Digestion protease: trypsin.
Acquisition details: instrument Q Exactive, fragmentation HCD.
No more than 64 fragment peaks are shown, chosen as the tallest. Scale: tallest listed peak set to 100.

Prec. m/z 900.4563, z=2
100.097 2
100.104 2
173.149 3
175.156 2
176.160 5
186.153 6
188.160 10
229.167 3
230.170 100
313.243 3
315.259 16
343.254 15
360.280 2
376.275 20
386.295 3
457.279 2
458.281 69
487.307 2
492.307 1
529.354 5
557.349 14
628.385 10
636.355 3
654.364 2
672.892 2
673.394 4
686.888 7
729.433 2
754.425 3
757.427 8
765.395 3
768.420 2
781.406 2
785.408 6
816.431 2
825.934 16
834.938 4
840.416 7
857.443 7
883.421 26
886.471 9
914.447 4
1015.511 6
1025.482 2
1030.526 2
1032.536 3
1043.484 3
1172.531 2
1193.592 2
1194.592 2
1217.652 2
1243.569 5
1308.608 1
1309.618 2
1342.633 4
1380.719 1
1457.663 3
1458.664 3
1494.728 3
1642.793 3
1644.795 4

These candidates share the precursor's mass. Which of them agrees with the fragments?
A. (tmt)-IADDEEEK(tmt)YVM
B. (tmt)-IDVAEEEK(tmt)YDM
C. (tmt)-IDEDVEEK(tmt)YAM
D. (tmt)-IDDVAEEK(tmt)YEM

Option B: (tmt)-IDVAEEEK(tmt)YDM. Per candidate, the matched b and y ions number 3 for A, 17 for B, 5 for C and 5 for D.

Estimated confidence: high, 99%
Explained peaks: {"230.170": "tag ion", "315.259": "a1", "343.254": "b1", "458.281": "b2", "487.307": "int EK(tmt)", "529.354": "a3", "557.349": "b3", "628.385": "b4", "636.355": "int K(tmt)YD", "686.888": "b8^2+", "729.433": "a5", "757.427": "b5", "765.395": "int EK(tmt)YD", "768.420": "b9^2+", "785.408": "y4", "825.934": "b10^2+", "886.471": "b6", "914.447": "y5", "1015.511": "b7", "1025.482": "y6-18", "1043.484": "y6", "1172.531": "y7", "1243.569": "y8", "1342.633": "y9", "1457.663": "y10", "1458.664": "y10 iso1"}